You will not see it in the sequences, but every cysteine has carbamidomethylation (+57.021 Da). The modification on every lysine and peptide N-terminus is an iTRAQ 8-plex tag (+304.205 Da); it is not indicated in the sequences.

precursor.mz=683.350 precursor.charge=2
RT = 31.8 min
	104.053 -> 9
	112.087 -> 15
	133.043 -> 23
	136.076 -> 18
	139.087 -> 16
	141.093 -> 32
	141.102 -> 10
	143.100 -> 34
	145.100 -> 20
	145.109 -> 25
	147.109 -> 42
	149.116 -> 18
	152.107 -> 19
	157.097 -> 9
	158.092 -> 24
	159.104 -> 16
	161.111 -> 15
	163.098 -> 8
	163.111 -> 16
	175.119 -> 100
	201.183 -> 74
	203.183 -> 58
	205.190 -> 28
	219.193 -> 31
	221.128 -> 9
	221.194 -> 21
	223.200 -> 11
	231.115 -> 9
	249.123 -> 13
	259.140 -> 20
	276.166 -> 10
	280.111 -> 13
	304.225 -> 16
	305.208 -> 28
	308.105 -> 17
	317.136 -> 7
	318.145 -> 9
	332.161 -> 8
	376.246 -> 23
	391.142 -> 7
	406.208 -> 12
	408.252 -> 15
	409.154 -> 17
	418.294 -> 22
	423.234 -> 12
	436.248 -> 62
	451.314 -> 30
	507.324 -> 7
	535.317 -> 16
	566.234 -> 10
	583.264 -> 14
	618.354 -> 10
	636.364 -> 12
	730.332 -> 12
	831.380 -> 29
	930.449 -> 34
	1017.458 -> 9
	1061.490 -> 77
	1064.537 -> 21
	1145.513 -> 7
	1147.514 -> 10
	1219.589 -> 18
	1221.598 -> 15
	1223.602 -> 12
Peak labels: 175.12 [y1], 276.17 [y2], 423.23 [y3], 583.26 [y4], 730.33 [y5], 831.38 [y6], 930.45 [y7], 436.25 [b1], 535.32 [b2], 636.36 [b3], 158.09 [y1-NH3], 259.14 [y2-NH3], 406.21 [y3-NH3], 566.23 [y4-NH3], 618.35 [b3-H2O], 408.25 [a1], 507.32 [a2], 391.14 [int(TFC-H2O)], 409.15 [int(TFC)], 104.05 [immonium M], 112.09 [immonium R-NH3], 133.04 [immonium C(cam)]
Call: MVTFCFTR (99%)
Share of listed intensity explained: 34%
Backbone bonds with an ion: 7 of 7
Source protein: GUN4-like domain-containing protein (MAE_35780, B0JNH0)
Position in protein: 174-181
Species: Microcystis aeruginosa

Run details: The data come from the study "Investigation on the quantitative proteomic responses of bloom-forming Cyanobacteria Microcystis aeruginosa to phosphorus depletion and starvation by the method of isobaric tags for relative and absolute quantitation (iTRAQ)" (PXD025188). Taxon: Microcystis aeruginosa. The sample: strain: FACHB-905; material: cells; medium: BG-11 with varied phosphorus; time: 7 days; mixed conditions: phosphorus 5.4 mg/L (2 replicates), 0.054 mg/L (3 replicates), 0 mg/L (3 replicates); fraction: SCX fraction 5. Proteins were cut into peptides with trypsin. MS instrument: Q Exactive HF | fragmentation: HCD.